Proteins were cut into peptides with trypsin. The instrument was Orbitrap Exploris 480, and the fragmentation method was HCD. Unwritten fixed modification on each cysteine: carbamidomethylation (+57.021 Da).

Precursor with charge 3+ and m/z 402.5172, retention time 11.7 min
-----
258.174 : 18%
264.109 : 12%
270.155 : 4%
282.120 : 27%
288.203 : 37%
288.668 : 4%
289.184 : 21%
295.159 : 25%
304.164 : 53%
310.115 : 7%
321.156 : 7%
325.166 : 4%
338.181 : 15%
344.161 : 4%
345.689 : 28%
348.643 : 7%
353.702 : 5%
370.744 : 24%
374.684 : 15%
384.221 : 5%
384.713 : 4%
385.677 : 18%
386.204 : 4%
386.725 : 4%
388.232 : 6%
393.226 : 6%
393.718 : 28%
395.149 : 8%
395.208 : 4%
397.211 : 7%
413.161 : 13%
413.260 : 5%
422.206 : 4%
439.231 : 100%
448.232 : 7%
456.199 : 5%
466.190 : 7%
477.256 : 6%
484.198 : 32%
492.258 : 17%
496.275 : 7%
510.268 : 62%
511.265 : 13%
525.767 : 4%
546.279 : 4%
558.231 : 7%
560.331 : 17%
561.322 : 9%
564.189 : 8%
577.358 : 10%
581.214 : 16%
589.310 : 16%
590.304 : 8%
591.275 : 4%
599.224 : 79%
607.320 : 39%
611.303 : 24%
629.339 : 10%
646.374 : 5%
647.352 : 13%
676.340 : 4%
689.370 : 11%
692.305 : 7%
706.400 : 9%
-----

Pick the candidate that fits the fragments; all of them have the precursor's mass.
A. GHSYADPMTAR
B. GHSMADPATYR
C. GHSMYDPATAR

B, GHSMADPATYR.

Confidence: 99%
Fragment matches: 264.11 -> b3-H2O, 282.12 -> b3, 295.16 -> y5-H2O 2+, 304.16 -> y5 2+, 321.16 -> y2-NH3, 338.18 -> y2, 348.64 -> b7 2+, 395.15 -> b4-H2O, 413.16 -> b4, 422.21 -> y3-NH3, 439.23 -> y3, 466.19 -> b5-H2O, 484.20 -> b5, 492.26 -> y4-H2O, 510.27 -> y4, 581.21 -> b6-H2O, 589.31 -> y5-H2O, 599.22 -> b6, 607.32 -> y5